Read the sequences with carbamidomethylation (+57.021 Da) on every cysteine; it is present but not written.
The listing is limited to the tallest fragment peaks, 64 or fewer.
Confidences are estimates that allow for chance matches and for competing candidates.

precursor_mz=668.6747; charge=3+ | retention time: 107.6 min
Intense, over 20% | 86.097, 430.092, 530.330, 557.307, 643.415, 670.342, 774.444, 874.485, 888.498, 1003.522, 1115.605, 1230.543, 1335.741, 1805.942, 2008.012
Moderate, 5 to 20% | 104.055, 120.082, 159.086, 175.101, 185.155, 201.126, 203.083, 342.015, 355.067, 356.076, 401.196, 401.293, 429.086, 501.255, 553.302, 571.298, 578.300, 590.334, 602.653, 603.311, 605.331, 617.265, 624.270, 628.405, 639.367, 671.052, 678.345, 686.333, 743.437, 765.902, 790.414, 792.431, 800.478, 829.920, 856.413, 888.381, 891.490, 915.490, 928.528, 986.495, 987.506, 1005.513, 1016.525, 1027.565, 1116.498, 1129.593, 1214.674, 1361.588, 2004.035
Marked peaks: 401.293 -> y(3) +ILR | 530.330 -> y(4) +E | 643.415 -> y(5) +L | 774.444 -> y(6) +M | 888.498 -> y(7) +N | 1003.522 -> y(8) +D | 201.126 -> b(2) +LS | 401.196 -> b(4) +AE | 571.298 -> b(6) +VA | 686.333 -> b(7) +D | 888.381 -> b(9) +SD | 1116.498 -> b(11) +LD | 1230.543 -> b(12) +N | 1361.588 -> b(13) +M | 986.495 -> y(8)-NH3 | 553.302 -> b(6)-H2O | 86.097 -> L/I immonium | 104.055 -> M immonium
Top candidate: LSAEVADSDLDNMLEILR, probability 90%
Mods: none | Elemental formula: C84H142N22O32S | Precursor mass error: +7.1 ppm | Share of listed intensity explained: 41% | Backbone bonds with an ion: 11 of 17 | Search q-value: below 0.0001 | Protein's organism: Pseudomonas fluorescens | Measured neutral mass: 2003.002 Da | Order not fixed by the main ion series: L1-S2, A3-E4, V5-A6, S8-D9, I16-R18

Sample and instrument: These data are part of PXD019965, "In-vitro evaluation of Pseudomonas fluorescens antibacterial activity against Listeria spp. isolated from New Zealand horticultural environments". The biological source of the sample is Pseudomonas fluorescens. Recorded for this sample: material: cells; medium: BHI broth; time: 24 h growth; extract: whole-cell lysate, tryptic digest. The digesting enzyme was trypsin. The instrument used was TripleTOF 6600.